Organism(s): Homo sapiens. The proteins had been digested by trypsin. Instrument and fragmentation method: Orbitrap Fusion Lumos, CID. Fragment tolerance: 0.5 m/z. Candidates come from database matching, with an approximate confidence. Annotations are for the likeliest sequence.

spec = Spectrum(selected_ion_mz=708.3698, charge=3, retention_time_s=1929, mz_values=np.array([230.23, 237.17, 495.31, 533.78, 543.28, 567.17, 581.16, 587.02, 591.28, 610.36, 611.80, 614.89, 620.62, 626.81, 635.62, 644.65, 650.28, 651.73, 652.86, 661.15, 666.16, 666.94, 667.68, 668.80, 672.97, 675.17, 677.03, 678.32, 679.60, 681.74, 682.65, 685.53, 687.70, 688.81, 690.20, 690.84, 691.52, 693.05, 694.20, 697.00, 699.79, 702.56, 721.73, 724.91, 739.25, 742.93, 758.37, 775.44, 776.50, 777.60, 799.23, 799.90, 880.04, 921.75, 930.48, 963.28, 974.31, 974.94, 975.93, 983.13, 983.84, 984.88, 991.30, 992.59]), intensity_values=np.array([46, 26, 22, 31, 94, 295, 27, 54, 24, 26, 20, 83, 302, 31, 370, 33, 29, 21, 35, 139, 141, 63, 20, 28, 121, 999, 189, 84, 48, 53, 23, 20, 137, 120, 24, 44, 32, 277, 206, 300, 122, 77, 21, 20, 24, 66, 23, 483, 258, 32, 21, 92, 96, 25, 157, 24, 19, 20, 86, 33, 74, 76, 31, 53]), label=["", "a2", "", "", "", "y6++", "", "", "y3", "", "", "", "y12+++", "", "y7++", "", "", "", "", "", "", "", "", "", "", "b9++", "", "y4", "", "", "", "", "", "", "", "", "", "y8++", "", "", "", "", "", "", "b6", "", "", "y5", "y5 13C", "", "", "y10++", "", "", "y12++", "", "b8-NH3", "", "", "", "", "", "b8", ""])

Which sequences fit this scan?
TYTC[+57.0215]NVDHK[+229.1629]PSNTK[+229.1629] [0.99]